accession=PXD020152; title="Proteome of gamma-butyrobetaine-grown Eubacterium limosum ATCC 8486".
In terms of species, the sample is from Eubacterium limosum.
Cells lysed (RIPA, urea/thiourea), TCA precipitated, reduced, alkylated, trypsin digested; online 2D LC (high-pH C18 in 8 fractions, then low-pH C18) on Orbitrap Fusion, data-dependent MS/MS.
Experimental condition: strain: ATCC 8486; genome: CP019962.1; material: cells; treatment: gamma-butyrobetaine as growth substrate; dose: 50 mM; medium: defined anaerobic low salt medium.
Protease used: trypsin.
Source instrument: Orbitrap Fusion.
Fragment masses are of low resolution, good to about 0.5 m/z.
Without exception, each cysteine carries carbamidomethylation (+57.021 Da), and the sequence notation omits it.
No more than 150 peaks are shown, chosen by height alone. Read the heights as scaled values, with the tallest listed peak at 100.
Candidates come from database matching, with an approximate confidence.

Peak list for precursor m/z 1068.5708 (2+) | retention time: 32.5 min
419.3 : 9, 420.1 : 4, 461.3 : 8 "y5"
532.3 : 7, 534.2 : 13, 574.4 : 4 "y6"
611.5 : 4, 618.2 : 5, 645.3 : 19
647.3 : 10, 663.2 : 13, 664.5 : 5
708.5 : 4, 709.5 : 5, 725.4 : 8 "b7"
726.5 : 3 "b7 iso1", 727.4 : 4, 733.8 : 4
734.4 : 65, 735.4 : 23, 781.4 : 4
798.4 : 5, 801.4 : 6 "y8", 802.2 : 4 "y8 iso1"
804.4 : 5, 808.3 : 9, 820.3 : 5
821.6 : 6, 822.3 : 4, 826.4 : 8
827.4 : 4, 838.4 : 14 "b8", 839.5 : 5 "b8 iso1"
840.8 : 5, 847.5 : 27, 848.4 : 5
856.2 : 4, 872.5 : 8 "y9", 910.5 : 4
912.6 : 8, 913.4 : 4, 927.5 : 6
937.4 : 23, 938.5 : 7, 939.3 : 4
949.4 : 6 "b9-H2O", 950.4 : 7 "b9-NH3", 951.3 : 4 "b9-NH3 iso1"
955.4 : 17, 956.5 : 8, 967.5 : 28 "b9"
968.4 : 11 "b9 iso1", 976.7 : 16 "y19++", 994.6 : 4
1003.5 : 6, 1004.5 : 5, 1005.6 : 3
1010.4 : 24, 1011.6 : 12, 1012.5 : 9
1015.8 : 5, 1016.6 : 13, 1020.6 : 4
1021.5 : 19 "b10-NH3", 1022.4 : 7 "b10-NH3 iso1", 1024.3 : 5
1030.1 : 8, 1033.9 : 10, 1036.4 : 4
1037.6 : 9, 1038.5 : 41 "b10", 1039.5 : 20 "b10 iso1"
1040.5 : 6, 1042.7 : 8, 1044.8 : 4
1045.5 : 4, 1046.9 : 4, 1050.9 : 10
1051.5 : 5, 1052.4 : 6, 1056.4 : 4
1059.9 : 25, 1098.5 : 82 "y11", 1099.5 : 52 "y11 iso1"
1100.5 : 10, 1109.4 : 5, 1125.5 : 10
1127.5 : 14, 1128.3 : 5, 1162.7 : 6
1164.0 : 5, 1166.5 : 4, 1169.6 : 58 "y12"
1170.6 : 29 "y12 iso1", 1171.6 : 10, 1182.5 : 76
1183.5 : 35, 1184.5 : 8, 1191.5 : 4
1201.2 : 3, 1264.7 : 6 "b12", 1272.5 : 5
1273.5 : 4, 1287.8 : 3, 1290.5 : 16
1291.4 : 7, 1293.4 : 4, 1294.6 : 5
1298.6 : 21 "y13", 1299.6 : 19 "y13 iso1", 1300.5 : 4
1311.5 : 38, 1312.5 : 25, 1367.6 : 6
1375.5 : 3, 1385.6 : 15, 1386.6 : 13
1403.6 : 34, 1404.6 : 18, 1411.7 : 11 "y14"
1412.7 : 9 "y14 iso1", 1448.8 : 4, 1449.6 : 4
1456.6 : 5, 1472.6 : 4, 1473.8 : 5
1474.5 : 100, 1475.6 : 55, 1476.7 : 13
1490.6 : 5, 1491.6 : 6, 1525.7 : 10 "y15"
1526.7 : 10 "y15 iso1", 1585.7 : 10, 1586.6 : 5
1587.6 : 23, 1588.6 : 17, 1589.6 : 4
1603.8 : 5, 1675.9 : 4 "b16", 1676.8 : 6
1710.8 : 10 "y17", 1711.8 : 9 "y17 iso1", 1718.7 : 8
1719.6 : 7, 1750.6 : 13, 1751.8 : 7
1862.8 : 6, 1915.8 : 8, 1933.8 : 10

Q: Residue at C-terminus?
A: Lysine, written K.

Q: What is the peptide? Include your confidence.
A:
  IAQIGQNLEAPEANIIDAAGK (high, 99%)

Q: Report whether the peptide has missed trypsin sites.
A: Missed sites: 0.